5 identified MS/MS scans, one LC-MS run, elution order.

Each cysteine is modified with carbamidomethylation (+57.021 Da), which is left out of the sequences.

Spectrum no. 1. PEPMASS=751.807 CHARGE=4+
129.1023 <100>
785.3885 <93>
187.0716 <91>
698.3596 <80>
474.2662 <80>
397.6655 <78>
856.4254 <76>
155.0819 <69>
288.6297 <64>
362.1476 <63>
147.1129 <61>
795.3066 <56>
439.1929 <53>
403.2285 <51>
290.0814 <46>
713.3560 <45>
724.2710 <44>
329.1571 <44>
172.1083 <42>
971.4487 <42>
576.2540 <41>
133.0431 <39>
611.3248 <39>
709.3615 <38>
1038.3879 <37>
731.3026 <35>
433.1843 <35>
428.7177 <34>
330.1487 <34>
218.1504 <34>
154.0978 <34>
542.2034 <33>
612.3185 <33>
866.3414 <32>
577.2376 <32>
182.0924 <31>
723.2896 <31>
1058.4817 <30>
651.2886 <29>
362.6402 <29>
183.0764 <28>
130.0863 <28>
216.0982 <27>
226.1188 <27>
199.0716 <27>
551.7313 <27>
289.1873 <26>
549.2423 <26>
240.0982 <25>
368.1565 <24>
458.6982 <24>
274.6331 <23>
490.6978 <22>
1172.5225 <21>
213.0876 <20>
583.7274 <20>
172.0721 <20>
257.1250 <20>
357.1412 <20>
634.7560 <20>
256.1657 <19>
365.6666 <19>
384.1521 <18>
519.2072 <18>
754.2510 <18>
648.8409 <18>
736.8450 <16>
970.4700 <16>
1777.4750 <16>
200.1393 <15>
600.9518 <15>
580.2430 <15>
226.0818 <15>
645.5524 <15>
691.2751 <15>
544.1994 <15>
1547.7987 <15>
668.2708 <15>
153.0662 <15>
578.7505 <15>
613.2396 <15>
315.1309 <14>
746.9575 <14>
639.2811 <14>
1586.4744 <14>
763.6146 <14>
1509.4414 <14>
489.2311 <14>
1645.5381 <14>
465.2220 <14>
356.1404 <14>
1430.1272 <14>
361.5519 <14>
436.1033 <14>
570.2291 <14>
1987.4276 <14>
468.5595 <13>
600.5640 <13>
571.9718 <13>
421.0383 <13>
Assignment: QAGEAHM(ox)AADGETNGSCENSDASSHANAAK
Assignment confidence: confident
Not ruled out: none
Calculated monoisotopic mass: 3003.1955 Da
Cleavages seen: 15 of 29
Protein: Histone-lysine N-methyltransferase EHMT1 (EHMT1, Q9H9B1)
Location: 42-71
Observed mass: 3003.199 Da
Peaks accounted for:
129.1023 y1-H2O
130.0863 y1-NH3
133.0431 Imm-C(cam)
147.1129 y1
172.0721 int. NG
172.1083 a2
182.0924 b2-H2O
183.0764 b2-NH3
187.0716 int. GE
200.1393 y2-H2O
216.0982 int. TN
218.1504 y2
240.0982 b3-NH3
257.1250 b3
288.6297 b6-H2O^2
289.1873 y3
290.0814 int. CE
315.1309 int. AADG
356.1404 int. AHM(ox)
362.1476 b7-H2O^2
362.6402 b7-NH3^2
368.1565 b4-H2O
397.6655 b8-H2O^2
403.2285 y4
428.7177 y9^2
433.1843 b9-H2O^2
439.1929 b5-H2O
474.2662 y5
490.6978 b10-H2O^2
519.2072 b11-H2O^2
576.2540 b6-H2O
577.2376 b6-NH3
583.7274 b12-H2O^2
611.3248 y6
651.2886 y13^2
691.2751 b14-H2O^2
698.3596 y7
723.2896 b7-H2O
724.2710 b7-NH3
731.3026 y14^2
785.3885 y8
795.3066 b8-NH3
856.4254 y9
866.3414 b9-NH3
971.4487 y10
1038.3879 b11-NH3
1058.4817 y11
1172.5225 y12

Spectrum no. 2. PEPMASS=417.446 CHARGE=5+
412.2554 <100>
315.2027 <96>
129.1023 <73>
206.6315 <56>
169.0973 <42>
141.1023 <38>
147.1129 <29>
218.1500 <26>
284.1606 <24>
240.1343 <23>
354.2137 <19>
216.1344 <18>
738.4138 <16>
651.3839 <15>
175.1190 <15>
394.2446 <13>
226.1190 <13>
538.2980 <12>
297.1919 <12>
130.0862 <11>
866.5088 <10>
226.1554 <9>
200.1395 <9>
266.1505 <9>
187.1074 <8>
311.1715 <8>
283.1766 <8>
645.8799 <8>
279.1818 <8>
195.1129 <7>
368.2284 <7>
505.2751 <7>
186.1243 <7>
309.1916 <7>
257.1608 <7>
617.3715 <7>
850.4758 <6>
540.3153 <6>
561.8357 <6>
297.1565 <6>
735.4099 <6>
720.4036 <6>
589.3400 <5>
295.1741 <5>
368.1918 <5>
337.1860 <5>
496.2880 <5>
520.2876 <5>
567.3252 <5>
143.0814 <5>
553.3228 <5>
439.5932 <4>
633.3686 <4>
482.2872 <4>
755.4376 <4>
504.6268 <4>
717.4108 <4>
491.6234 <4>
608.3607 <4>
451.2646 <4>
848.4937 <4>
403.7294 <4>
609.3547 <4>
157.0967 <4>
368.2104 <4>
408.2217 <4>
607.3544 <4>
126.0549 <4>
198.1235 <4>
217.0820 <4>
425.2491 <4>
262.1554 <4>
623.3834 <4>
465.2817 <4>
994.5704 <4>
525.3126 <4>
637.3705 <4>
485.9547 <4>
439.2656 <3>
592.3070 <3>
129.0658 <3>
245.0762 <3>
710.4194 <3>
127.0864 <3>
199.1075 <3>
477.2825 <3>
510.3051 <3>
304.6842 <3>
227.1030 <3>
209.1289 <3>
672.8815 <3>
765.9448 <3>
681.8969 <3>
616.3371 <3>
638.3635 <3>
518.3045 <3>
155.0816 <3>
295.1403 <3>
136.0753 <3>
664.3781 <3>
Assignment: KPAGPSISKPAAKPAAAGAPPAK
Assignment confidence: confident
Not ruled out: none
Calculated monoisotopic mass: 2082.1950 Da
Cleavages seen: 18 of 22
Protein: Myosin light chain 6B (MYL6B, P14649)
Location: 11-33
Observed mass: 2082.194 Da
Peaks accounted for:
127.0864 int. GP-CO
129.0658 int. AG
129.1023 y1-H2O
130.0862 y1-NH3
143.0814 int. AA
147.1129 y1
155.0816 int. GP
169.0973 b4-NH3^2
195.1129 int. PP
198.1235 int. SK-H2O
200.1395 y2-H2O
206.6315 y4^2
209.1289 b2-NH3
216.1344 int. SK
218.1500 y2
226.1190 int. PAG
226.1554 b2
240.1343 int. PAA
266.1505 int. APP
279.1818 b3-H2O
297.1565 int. AGAP
297.1919 b3
311.1715 int. PAAA
315.2027 y3
337.1860 b4-NH3
354.2137 b4
368.1918 int. PAAAG
368.2284 int. KPAA
394.2446 y4-H2O
412.2554 y4
425.2491 b9-NH3^2
451.2646 b5
465.2817 int. PAAKP
482.2872 b10^2
491.6234 b16^3
510.3051 a6
520.2876 b6-H2O
525.3126 y12^2
538.2980 b6
540.3153 y6
553.3228 b12^2
608.3607 b13-H2O^2
609.3547 y14^2
617.3715 b13^2
623.3834 a7
633.3686 b7-H2O
651.3839 b7
710.4194 a8
720.4036 b8-H2O
738.4138 b8
848.4937 b9-H2O
850.4758 y10
866.5088 b9

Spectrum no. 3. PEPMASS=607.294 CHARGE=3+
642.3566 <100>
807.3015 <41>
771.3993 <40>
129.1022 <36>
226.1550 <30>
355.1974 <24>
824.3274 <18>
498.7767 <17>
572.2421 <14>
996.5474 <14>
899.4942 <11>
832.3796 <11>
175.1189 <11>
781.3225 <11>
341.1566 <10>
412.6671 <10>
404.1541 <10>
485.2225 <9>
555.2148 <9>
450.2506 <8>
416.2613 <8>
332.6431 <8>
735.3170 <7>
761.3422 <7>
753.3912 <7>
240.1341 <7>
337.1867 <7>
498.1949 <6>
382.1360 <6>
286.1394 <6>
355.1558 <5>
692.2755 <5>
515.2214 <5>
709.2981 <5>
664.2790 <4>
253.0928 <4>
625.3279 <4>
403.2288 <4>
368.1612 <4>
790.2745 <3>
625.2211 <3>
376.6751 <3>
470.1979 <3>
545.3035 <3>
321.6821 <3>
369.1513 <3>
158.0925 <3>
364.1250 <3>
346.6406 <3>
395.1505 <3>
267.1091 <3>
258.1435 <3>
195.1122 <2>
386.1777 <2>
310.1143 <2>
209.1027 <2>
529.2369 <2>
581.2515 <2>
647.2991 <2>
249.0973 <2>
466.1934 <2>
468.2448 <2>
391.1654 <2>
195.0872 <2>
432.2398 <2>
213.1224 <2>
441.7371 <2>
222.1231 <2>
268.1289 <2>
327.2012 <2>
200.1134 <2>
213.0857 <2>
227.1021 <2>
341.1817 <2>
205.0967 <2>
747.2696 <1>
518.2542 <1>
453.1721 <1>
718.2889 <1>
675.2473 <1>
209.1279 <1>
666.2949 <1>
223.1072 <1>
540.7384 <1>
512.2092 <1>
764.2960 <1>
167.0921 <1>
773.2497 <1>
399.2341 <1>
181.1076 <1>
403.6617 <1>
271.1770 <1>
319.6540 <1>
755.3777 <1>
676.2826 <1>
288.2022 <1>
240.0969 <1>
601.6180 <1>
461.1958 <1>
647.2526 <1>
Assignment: (carb)-RGEEGHDPKEPEQLR
Assignment confidence: confident
Not ruled out: none
Calculated monoisotopic mass: 1818.8609 Da
Cleavages seen: 13 of 14
Protein: Heterogeneous nuclear ribonucleoprotein A3 (HNRNPA3, P51991)
Location: 21-35
Observed mass: 1818.860 Da
Peaks accounted for:
158.0925 y1-NH3
167.0921 int. GH-CO
175.1189 y1
195.0872 int. GH
200.1134 b1
213.0857 int. DP
226.1550 int. PK
227.1021 int. EP
240.1341 int. KE-H2O
253.0928 int. HD
258.1435 int. KE
271.1770 y2-NH3
288.2022 y2
310.1143 int. GHD
321.6821 y5^2
337.1867 int. PKE-H2O
341.1817 int. DPK
346.6406 b6-NH3^2
355.1558 b6^2
355.1974 int. PKE
369.1513 b3-NH3
386.1777 b3
399.2341 y3-NH3
403.6617 b7-H2O^2
404.1541 b7-NH3^2
412.6671 b7^2
416.2613 y3
441.7371 y7-NH3^2
450.2506 y7^2
453.1721 int. EEGH
461.1958 b8^2
468.2448 int. PEQL
498.1949 b4-NH3
498.7767 y8^2
515.2214 b4
545.3035 y4
555.2148 b5-NH3
572.2421 b5
581.2515 b10-NH3^2
601.6180 parent-NH3^3
625.3279 y5-NH3
642.3566 y5
692.2755 b6-NH3
709.2981 b6
753.3912 y6-H2O
771.3993 y6
807.3015 b7-NH3
824.3274 b7
899.4942 y7
996.5474 y8

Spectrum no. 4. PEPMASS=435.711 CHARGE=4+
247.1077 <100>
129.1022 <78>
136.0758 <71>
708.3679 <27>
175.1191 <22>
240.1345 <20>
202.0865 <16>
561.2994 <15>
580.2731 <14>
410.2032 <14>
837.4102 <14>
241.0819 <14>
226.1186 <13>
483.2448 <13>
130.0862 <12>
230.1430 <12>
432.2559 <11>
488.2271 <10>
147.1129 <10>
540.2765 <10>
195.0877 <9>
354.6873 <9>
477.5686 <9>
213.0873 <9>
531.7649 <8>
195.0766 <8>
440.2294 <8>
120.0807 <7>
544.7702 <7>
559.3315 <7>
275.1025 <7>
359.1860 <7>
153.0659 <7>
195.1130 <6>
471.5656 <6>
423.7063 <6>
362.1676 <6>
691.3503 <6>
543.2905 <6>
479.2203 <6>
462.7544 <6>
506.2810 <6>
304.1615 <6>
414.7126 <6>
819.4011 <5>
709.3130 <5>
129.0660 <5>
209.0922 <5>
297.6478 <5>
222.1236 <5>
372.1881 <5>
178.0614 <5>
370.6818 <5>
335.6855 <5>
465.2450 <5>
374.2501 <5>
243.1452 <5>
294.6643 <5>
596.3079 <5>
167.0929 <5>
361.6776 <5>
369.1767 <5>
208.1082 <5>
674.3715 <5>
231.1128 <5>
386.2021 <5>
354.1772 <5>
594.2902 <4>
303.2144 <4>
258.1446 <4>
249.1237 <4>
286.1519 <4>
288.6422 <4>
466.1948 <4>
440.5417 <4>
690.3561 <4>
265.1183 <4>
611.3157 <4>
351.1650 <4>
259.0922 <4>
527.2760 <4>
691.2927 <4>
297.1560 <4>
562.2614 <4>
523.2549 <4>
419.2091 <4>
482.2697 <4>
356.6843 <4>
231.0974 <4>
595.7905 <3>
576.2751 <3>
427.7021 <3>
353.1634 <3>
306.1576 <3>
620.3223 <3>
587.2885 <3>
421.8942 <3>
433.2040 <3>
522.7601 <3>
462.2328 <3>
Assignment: (pyro)-QYEEKNKEFEREK
Assignment confidence: confident
Not ruled out: none
Calculated monoisotopic mass: 1738.8162 Da
Cleavages seen: 7 of 12
Protein: Leucine-rich repeat flightless-interacting protein 1 (LRRFIP1, Q32MZ4)
Location: 212-224
Observed mass: 1738.815 Da
Peaks accounted for:
120.0807 Imm-F
129.1022 y1-H2O
130.0862 y1-NH3
136.0758 Imm-Y
147.1129 y1
247.1077 a2
258.1446 y2-H2O
275.1025 b2
354.1772 int. EKN-H2O
354.6873 y5^2
372.1881 int. EKN
410.2032 y6-H2O^2
419.2091 y6^2
432.2559 y3
531.7649 y8-NH3^2
540.2765 y8^2
543.2905 y4-H2O
561.2994 y4
562.2614 int. EFER
690.3561 y5-H2O
708.3679 y5
819.4011 y6-H2O
837.4102 y6

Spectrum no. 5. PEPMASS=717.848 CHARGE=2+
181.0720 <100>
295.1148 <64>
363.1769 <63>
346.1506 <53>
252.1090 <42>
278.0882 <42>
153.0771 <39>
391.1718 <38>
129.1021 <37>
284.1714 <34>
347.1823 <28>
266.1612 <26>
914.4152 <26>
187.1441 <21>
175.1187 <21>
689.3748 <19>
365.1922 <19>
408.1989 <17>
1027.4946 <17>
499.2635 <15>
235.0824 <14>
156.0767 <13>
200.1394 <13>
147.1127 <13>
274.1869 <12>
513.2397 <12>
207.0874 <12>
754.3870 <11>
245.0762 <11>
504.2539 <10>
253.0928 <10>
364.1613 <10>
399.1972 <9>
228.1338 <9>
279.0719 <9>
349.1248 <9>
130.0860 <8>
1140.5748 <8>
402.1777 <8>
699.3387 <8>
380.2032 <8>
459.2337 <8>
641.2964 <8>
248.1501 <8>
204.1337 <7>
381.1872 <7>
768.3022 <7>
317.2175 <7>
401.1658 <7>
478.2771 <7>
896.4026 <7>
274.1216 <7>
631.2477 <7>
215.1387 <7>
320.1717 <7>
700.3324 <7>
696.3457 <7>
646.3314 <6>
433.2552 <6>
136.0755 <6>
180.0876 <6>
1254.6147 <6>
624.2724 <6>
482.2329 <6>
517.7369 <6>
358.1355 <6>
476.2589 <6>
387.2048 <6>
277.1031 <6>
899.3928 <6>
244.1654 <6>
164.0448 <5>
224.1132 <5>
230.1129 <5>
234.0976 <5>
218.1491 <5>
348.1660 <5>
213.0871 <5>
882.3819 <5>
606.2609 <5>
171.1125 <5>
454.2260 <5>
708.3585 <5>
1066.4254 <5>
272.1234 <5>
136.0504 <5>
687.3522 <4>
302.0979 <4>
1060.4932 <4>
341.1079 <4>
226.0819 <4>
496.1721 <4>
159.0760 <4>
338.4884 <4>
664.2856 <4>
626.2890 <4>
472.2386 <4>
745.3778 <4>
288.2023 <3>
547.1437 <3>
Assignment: (carb)-HNIICLQNDHK
Assignment confidence: confident
Not ruled out: none
Calculated monoisotopic mass: 1433.6834 Da
Cleavages seen: 10 of 10
Protein: 26S proteasome non-ATPase regulatory subunit 9 (PSMD9, O00233)
Location: 77-87
Observed mass: 1433.681 Da
Peaks accounted for:
129.1021 y1-H2O
130.0860 y1-NH3
147.1127 y1
153.0771 a1
181.0720 b1
266.1612 y2-H2O
277.1031 b2-H2O
278.0882 b2-NH3
284.1714 y2
295.1148 b2
358.1355 int. QND
380.2032 a3
381.1872 y3-H2O
387.2048 int. IIC
391.1718 b3-NH3
399.1972 y3
402.1777 int. CLQ
408.1989 b3
504.2539 b4-NH3
513.2397 y4
624.2724 y5-NH3
641.2964 y5
664.2856 b5-NH3
754.3870 y6
896.4026 y7-H2O
914.4152 y7
1027.4946 y8
1140.5748 y9
1254.6147 y10

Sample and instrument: In terms of species, the sample is from Homo sapiens. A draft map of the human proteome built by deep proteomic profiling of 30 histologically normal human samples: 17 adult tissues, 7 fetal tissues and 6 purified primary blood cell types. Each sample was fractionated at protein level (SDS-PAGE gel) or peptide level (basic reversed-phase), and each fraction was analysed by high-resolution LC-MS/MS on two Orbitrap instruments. Sample details: clinical group: histologically normal; time: fetal; material: testis; extract: basic reversed-phase peptide fractionation; method: basic reversed-phase fractionation, LTQ Orbitrap Elite; fraction: 13. For digestion, trypsin was used. Peptide fragmentation: HCD.